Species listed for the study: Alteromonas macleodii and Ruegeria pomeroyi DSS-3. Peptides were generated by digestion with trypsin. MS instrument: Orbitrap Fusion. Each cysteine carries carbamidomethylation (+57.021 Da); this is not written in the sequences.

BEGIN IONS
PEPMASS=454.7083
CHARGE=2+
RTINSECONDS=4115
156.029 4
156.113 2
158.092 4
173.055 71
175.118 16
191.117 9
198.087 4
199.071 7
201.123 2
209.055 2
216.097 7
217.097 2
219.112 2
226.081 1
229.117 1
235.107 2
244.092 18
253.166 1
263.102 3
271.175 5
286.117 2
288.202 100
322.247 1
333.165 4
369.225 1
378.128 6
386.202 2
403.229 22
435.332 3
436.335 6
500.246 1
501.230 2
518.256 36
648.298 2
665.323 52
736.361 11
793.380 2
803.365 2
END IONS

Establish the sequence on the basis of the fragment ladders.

Precursor neutral mass is 907.402 Da (m/z 454.7083, charge state 2+).

y ions read from the C-terminal end; the starting point is water plus a proton (19.018):
y1 175.118: +156.100 = R
y2 288.202: +113.084 = L/I
y3 403.229: +115.027 = D
y4 518.256: +115.027 = D
y5 665.323: +147.067 = F
y6 736.361: +71.038 = A
y7 793.380: +57.019 = G
Beyond the last y ion, up to the whole peptide (MH+): 115.03 = D

b series, read from the N-terminus, starting from a proton (1.007):
b2 173.055: +172.048 = a gap consistent with D + G
b3 244.092: +71.037 = A

Sequence matched: DGAFDDLR (theoretical mass 907.404 Da). Caveat: nothing in these steps tells L from I.

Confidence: firm
Peak annotations: 158.092 = y1-NH3; 173.055 = b2; 175.118 = y1; 191.117 = int(AF-CO); 201.123 = int(DL-CO); 216.097 = a3; 219.112 = int(AF); 226.081 = b3-H2O; 229.117 = int(DL); 235.107 = int(FD-CO); 244.092 = b3; 263.102 = int(FD); 271.175 = y2-NH3; 288.202 = y2; 333.165 = y5^2+; 378.128 = int(FDD); 386.202 = y3-NH3; 403.229 = y3; 500.246 = y4-H2O; 501.230 = y4-NH3; 518.256 = y4; 648.298 = y5-NH3; 665.323 = y5; 736.361 = y6; 793.380 = y7